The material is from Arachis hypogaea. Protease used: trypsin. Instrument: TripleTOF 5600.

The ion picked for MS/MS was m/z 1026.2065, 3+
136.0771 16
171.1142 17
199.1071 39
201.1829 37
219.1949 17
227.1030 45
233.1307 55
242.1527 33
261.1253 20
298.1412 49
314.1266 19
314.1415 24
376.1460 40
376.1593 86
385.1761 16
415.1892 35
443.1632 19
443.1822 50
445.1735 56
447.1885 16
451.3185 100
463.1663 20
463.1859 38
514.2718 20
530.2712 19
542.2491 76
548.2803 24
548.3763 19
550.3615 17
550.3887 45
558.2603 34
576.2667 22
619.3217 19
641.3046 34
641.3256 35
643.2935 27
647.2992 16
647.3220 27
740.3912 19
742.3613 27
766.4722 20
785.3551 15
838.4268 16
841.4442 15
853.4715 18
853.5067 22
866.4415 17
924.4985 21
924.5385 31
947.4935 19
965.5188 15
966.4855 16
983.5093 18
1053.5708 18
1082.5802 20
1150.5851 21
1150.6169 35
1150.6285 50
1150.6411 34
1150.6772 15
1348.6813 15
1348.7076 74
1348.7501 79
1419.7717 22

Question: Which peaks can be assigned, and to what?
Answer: 451.3185 = y1 +K[+304.2054], 550.3887 = y2 +V, 766.4722 = y4 +SE, 853.5067 = y5 +S, 924.5385 = y6 +A, 1053.5708 = y7 +E, 1150.6285 = y8 +P, 1348.7076 = y10 +PT, 1419.7717 = y11 +A, 242.1527 = b2 +IQ, 785.3551 = b7, 983.5093 = b9 +VV, 1082.5802 = b10 +V, 866.4415 = b8-H2O, 966.4855 = b9-NH3, 298.1412 = internal PEA, 385.1761 = internal PEAS, 443.1822 = internal PTDE, 463.1859 = internal PYDS, 542.2491 = internal PTDEV, 576.2667 = internal PYDSL, 136.0771 = imm Y

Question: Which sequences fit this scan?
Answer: IQTPTDEVVVPYDSLAPTPEASSEVK[+304.2054]
Posterior probability: 99%

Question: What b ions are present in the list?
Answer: b2, b7, b9 and b10.

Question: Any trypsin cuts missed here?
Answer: None were missed.

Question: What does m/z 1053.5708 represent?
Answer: Ion: y7. m/z: 1053.5708. Corresponds to the last 7 residues (EASSEVK), charge 1+.

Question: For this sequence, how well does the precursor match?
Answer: A theoretical m/z of 1026.2008 puts the error at +5.5 ppm.